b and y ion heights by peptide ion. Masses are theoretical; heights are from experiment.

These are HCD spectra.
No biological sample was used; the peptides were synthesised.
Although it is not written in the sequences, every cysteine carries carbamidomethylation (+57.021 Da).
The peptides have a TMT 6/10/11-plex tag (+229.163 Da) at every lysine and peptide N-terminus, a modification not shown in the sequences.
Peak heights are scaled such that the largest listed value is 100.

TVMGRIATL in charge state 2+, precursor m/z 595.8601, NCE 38
(132.102, 18%) (y1)
(233.150, 58%) (y2)
(287.190, 12%) (y5^2+)
(331.218, 58%) (b1)
(387.728, 100%) (b5^2+)
(430.286, 58%) (b2)
(444.270, 12%) (b6^2+)
(479.789, 30%) (b7^2+)
(561.327, 55%) (b3)
(573.372, 12%) (y5)
(618.348, 18%) (b4)
(630.393, 15%) (y6)
(761.434, 39%) (y7)
(774.449, 3%) (b5)
(860.502, 48%) (y8)

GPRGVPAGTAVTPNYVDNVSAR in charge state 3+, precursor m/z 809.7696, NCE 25
(175.119, 2%) (y1)
(333.188, 3%) (y3)
(348.721, 2%) (b5^2+)
(511.801, 4%) (b9^2+)
(546.299, 10%) (y5)
(547.319, 24%) (b10^2+)
(567.781, 36%) (y10^2+)
(596.854, 51%) (b11^2+)
(618.304, 19%) (y11^2+)
(647.377, 100%) (b12^2+)
(661.326, 7%) (y6)
(696.435, 1%) (b5)
(703.357, 1%) (y13^2+)
(752.925, 5%) (b14^2+)
(760.395, 8%) (y7)
(782.392, 5%) (y15^2+)
(834.457, 6%) (b15^2+)
(883.991, 2%) (b16^2+)
(923.458, 5%) (y8)
(941.505, 14%) (b17^2+)
(998.526, 1%) (b18^2+)
(1022.594, 2%) (b9)
(1037.501, 4%) (y9)
(1048.060, 2%) (b19^2+)
(1091.576, 1%) (b20^2+)
(1093.632, 7%) (b10)
(1127.095, 2%) (b21^2+)
(1134.554, 67%) (y10)
(1192.700, 11%) (b11)
(1235.601, 22%) (y11)
(1293.748, 15%) (b12)
(1334.670, 4%) (y12)
(1405.707, 2%) (y13)

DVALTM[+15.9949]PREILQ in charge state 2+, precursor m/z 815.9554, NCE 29
(147.076, 25%) (y1)
(260.160, 22%) (y2)
(345.197, 100%) (b1)
(444.266, 64%) (b2)
(515.303, 57%) (b3)
(565.315, 9%) (b8^2+)
(628.387, 46%) (b4)
(629.837, 10%) (b9^2+)
(686.379, 23%) (b10^2+)
(729.434, 41%) (b5)
(742.921, 66%) (b11^2+)
(755.441, 38%) (y6)
(876.470, 29%) (b6)
(902.476, 6%) (y7)
(1003.524, 13%) (y8)
(1116.608, 10%) (y9)
(1187.645, 12%) (y10)
(1286.714, 10%) (y11)

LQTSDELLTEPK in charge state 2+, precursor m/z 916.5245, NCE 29
(343.254, 16%) (b1)
(376.276, 4%) (y1)
(471.313, 13%) (b2)
(473.328, 100%) (y2)
(572.361, 6%) (b3)
(602.371, 12%) (y3)
(659.393, 3%) (b4)
(703.419, 16%) (y4)
(774.419, 19%) (b5)
(816.503, 9%) (y5)
(903.462, 11%) (b6)
(929.587, 6%) (y6)
(1016.546, 9%) (b7)
(1058.630, 9%) (y7)
(1129.630, 11%) (b8)
(1173.656, 2%) (y8)
(1230.678, 6%) (b9)
(1260.688, 3%) (y9)
(1359.720, 19%) (b10)
(1361.736, 4%) (y10)
(1489.795, 3%) (y11)

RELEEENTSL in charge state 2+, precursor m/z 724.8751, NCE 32
(132.102, 8%) (y1)
(219.134, 35%) (y2)
(320.182, 7%) (y3)
(386.271, 5%) (b1)
(434.225, 2%) (y4)
(443.745, 26%) (b5^2+)
(508.267, 43%) (b6^2+)
(515.314, 6%) (b2)
(563.267, 1%) (y5)
(565.288, 81%) (b7^2+)
(615.812, 100%) (b8^2+)
(628.398, 3%) (b3)
(659.328, 91%) (b9^2+)
(757.441, 11%) (b4)
(886.483, 7%) (b5)
(1015.526, 12%) (b6)
(1129.569, 18%) (b7)
(1230.616, 7%) (b8)
(1317.648, 2%) (b9)

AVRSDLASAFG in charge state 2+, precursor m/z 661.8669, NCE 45
(223.108, 27%) (y2)
(301.207, 19%) (b1)
(379.722, 100%) (b5^2+)
(400.276, 19%) (b2)
(436.264, 11%) (b6^2+)
(471.782, 12%) (b7^2+)
(515.298, 12%) (b8^2+)
(556.377, 3%) (b3)
(758.436, 23%) (b5)
(871.520, 4%) (b6)
(1029.589, 4%) (b8)

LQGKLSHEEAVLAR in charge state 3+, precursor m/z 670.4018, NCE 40
(175.119, 100%) (y1)
(246.156, 11%) (y2)
(343.254, 46%) (b1)
(359.240, 12%) (y3)
(443.300, 30%) (b4^2+)
(458.309, 11%) (y4)
(462.749, 5%) (y8^2+)
(471.313, 23%) (b2)
(499.842, 23%) (b5^2+)
(506.265, 2%) (y9^2+)
(528.334, 7%) (b3)
(529.346, 60%) (y5)
(543.358, 53%) (b6^2+)
(611.887, 36%) (b7^2+)
(658.388, 36%) (y6)
(676.409, 31%) (b8^2+)
(740.930, 69%) (b9^2+)
(741.435, 35%) (y11^2+)
(769.946, 18%) (y12^2+)
(776.448, 55%) (b10^2+)
(787.431, 30%) (y7)
(825.983, 26%) (b11^2+)
(833.976, 22%) (y13^2+)
(882.525, 7%) (b12^2+)
(885.592, 4%) (b4)
(924.490, 31%) (y8)
(1011.522, 39%) (y9)
(1124.606, 25%) (y10)

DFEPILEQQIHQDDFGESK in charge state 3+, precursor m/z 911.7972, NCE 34
(325.190, 1%) (y4^2+)
(345.197, 28%) (b1)
(376.276, 21%) (y1)
(463.308, 45%) (y2)
(492.266, 16%) (b2)
(577.780, 4%) (y8^2+)
(592.350, 11%) (y3)
(621.308, 94%) (b3)
(646.309, 91%) (y9^2+)
(649.372, 52%) (y4)
(702.852, 13%) (y10^2+)
(718.361, 12%) (b4)
(766.881, 5%) (y11^2+)
(790.420, 27%) (b11^2+)
(796.440, 61%) (y5)
(830.910, 5%) (y12^2+)
(831.445, 100%) (b5)
(854.449, 20%) (b12^2+)
(895.431, 6%) (y13^2+)
(911.467, 75%) (y6)
(944.529, 60%) (b6)
(951.973, 5%) (y14^2+)
(969.476, 21%) (b14^2+)
(1026.494, 64%) (y7)
(1043.010, 5%) (b15^2+)
(1057.042, 14%) (y16^2+)
(1071.521, 3%) (b16^2+)
(1073.572, 55%) (b7)
(1121.563, 2%) (y17^2+)
(1136.042, 5%) (b17^2+)
(1154.553, 54%) (y8)
(1201.630, 29%) (b8)
(1291.612, 49%) (y9)
(1329.689, 27%) (b9)
(1404.696, 7%) (y10)
(1442.773, 18%) (b10)